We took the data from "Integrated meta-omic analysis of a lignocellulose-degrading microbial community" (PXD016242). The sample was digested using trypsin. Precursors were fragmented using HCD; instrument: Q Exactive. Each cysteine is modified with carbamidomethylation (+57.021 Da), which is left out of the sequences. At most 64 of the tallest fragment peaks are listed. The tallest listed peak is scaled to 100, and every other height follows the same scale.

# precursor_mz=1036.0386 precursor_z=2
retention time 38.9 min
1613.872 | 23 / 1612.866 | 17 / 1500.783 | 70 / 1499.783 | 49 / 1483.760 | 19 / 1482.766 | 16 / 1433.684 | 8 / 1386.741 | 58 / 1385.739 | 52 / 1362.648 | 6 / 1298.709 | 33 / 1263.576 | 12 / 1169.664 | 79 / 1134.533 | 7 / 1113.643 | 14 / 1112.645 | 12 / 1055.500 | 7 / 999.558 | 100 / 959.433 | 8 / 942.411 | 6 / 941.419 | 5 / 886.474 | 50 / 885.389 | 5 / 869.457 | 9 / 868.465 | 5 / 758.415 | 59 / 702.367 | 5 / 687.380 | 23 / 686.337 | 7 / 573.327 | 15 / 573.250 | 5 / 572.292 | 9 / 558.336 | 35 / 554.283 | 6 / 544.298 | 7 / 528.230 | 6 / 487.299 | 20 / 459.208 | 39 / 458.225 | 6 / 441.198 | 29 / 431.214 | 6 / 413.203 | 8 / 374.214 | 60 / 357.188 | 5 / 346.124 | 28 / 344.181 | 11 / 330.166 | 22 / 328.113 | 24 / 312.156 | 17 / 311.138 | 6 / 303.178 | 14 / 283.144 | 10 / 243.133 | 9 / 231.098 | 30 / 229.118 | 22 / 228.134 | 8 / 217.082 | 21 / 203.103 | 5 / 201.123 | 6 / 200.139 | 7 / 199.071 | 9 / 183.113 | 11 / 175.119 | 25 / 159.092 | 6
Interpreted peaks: y1 +R (175.119), y2 +Q (303.178), y3 +A (374.214), y4 +I (487.299), y5 +A (558.336), y6 +E (687.380), y7 +A (758.415), y8 +Q (886.474), y9 +L (999.558), y10 +I (1112.645), y11 +G (1169.664), y12 +E (1298.709), y13 +S (1385.739), y14 +N (1499.783), y15 +L (1612.866), b2 +ID (229.118), b3 +T (330.166), b4 +E (459.208), b5 +L (572.292), b6 +N (686.337), b9 +SEG (959.433), y3-NH3 (357.188), y8-H2O (868.465), y14-NH3 (1482.766), b3-H2O (312.156), b4-H2O (441.198), b5-H2O (554.283), b8-NH3 (885.389), b9-H2O (941.419), b9-NH3 (942.411), a2 (201.123), a4 (431.214), a5 (544.298), int. DT-H2O (199.071), int. LN-CO (200.139), int. TE-CO (203.103), int. DT (217.082), int. LN (228.134), int. TE (231.098), int. EL (243.133), int. DTE-H2O (328.113), int. TEL (344.181), int. DTE (346.124), int. TELN (458.225), y10 13C (1113.643), y13 13C (1386.741), y14-NH3 13C (1483.760), y14 13C (1500.783), y15 13C (1613.872)
Candidate peptides:
* IDTELNSEGILQAEAIAQR (very high)
Modified residues: none
Molecular formula: C87H147N25O33
Mass error: +1.6 ppm
Intensity explained: 91%
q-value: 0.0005
Protein's organism: Acetivibrio thermocellus